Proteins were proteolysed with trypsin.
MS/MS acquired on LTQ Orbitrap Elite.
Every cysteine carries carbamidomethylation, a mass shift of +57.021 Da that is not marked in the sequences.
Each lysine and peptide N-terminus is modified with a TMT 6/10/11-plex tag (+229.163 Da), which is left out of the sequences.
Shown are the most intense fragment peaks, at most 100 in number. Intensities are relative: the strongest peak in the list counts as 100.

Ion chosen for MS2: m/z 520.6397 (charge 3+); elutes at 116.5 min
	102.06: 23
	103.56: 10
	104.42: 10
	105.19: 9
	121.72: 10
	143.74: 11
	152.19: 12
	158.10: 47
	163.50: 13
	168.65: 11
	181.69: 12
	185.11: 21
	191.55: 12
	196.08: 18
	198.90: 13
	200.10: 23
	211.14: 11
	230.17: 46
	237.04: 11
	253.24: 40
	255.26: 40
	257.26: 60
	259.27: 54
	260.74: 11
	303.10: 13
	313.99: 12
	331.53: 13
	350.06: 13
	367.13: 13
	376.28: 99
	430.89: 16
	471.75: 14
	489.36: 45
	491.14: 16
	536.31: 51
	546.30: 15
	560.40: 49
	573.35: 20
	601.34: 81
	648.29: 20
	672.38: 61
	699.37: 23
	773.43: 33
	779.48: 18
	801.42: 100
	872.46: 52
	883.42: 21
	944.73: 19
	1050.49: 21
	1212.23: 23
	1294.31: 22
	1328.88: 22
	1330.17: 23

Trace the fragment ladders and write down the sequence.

The precursor's neutral mass is 1558.897 Da, given m/z 520.6397 and charge 3+.

y-ion ladder, read starting at the C-terminus, from H2O plus a proton (19.018):
y1 376.28: +357.26 = K(+229.16)
y2 489.36: +113.08 = L/I
y3 560.40: +71.04 = A
From the end of the y ladder to the whole peptide (MH+): 999.50 = a stretch of undetermined residues

The b ladder begins at 1.007 (a proton) and is read from the N-terminus:
b? 601.34: +600.33 = a stretch of undetermined residues
b? 672.38: +71.04 = A
b? 801.42: +129.04 = E
b? 872.46: +71.04 = A

The complement of y 560.40 lies 128.05 from b 872.46: Q

What the steps support is {600.33}AEAQALK; they leave the rest open. L = Leu or Ile.

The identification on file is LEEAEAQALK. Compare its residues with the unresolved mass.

600.33: [+229.1629]-LEE, 600.332 by calculation
Calculated mass 1558.897 Da; observed 1558.897 Da.

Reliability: secure, 99%
Fragment matches: 102.06 imm. E, 230.17 intact tag, 376.28 y1, 489.36 y2, 560.40 y3, 573.35 a3, 601.34 b3, 672.38 b4, 773.43 a5, 801.42 b5, 872.46 b6